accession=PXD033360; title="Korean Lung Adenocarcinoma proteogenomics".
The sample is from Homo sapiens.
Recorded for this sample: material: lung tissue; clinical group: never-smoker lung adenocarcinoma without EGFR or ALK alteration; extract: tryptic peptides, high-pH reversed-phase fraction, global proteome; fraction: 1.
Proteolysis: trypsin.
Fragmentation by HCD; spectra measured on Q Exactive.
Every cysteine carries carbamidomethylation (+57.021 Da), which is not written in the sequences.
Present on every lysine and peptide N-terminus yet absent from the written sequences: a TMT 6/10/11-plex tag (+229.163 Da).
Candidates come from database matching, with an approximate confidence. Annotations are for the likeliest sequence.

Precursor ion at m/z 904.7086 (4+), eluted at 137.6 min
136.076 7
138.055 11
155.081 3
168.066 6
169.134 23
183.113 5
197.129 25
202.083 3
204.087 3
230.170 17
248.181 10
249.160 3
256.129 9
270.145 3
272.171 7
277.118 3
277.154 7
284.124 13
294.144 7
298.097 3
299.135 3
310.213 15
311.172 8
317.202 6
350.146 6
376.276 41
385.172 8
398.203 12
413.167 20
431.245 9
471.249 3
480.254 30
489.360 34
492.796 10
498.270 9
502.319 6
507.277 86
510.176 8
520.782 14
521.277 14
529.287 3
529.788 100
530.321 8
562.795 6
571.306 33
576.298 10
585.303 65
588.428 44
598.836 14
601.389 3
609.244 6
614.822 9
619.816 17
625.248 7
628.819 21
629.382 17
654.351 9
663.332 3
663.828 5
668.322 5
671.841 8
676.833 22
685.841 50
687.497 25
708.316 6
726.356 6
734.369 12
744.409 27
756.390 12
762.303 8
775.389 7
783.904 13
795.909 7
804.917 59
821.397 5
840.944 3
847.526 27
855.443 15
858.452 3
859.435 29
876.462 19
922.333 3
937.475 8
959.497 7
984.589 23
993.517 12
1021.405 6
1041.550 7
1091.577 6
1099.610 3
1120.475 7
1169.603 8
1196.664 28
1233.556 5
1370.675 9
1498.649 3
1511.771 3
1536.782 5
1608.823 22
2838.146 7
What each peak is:
* 376.276 = y1 +K
* 489.360 = y2 +I
* 588.428 = y3 +V
* 687.497 = y4 +V
* 847.526 = y5 +C
* 984.589 = y6 +H
* 492.796 = y6^2
* 1099.610 = y7 +D
* 1196.664 = y8 +P
* 598.836 = y8^2
* 1511.771 = y11 +GEE
* 756.390 = y11^2
* 1608.823 = y12 +P
* 804.917 = y12^2
* 855.443 = y13^2 +T
* 993.517 = y15^2 +LY
* 1091.577 = y17^2 +PV
* 317.202 = b1 +S
* 431.245 = b2 +N
* 629.382 = b4 +VV
* 744.409 = b5 +D
* 859.435 = b6 +D
* 654.351 = y9-H2O^2
* 795.909 = y12-H2O^2
* 1370.675 = y22-NH3^2
* 1169.603 = b9-CH4SO
* 502.319 = a3
* 601.389 = a4
* 256.129 = internal TPG
* 284.124 = internal PGE
* 299.135 = internal SNP
* 310.213 = internal PVL
* 311.172 = internal NPV
* 350.146 = internal PDH
* 385.172 = internal TPGE
* 398.203 = internal SNPV
* 413.167 = internal PGEE
* 510.176 = internal PDHC
* 609.244 = internal PDHCV
* 625.248 = internal PGEEPD
* 708.316 = internal PDHCVV
* 136.076 = immonium Y
* 230.170 = cleaved tag
Candidates:
* SNVVDDM(+15.99)VQSNPVLYTPGEEPDHCVVIK (prob. 0.99)
Modified residues: oxidation on M7
Calculated mass: 3614.8002 Da
Explained intensity: 46%
Bonds covered: 18 of 27
Protein: Inositol-3-phosphate synthase 1 (ISYNA1, Q9NPH2)
Location: 357-384
Precursor neutral mass: 3614.805 Da
Residues the ladder does not order: M7-N11, P12-V13, L14-Y15, G18-E20